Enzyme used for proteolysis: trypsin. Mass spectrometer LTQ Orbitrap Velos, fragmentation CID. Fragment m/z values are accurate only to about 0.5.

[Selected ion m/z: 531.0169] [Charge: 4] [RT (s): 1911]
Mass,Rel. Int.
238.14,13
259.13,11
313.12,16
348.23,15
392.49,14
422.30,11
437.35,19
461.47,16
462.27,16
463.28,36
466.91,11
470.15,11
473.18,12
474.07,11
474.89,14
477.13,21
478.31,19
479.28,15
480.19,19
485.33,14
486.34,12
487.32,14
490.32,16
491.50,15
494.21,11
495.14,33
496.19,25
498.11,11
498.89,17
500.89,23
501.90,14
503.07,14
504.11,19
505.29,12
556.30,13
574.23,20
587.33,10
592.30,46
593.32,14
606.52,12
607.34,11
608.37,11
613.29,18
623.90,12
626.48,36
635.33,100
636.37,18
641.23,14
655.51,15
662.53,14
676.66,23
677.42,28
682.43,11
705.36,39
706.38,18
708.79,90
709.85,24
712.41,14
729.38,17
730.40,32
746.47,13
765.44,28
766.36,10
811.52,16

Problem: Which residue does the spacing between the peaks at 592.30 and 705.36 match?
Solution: Spacing 113.06 -> leucine or isoleucine (L/I), residue mass 113.08.

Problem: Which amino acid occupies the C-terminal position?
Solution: Lysine (K).

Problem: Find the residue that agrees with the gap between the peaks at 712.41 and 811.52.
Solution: Observed 99.11, residue mass 99.07, matched to valine (V).

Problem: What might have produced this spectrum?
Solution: R[Label:13C(6)15N(4)]GQTC[Carbamidomethyl]VVHYTGM[Oxidation]LEDGK[Label:13C(6)15N(2)]K[Label:13C(6)15N(2)] 99%

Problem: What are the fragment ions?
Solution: 348.23 is y3 +GK[Label:13C(6)15N(2)]K[Label:13C(6)15N(2)], 463.28 is y4 +D, 592.30 is y5 +E, 705.36 is y6 +L, 587.33 is y10++, 613.29 is b5, 712.41 is b6 +V, 811.52 is b7 +V, 474.89 is b8++ +H, 556.30 is b9++ +Y, 635.33 is b11++ +TG, 708.79 is b12++ +M[Oxidation], 765.44 is b13++ +L, 626.48 is b11-H2O++, 593.32 is y5 isotope, 706.38 is y6 isotope

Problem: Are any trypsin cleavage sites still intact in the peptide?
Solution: None were missed.

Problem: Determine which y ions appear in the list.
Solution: y3, y4, y5, y6 and y10.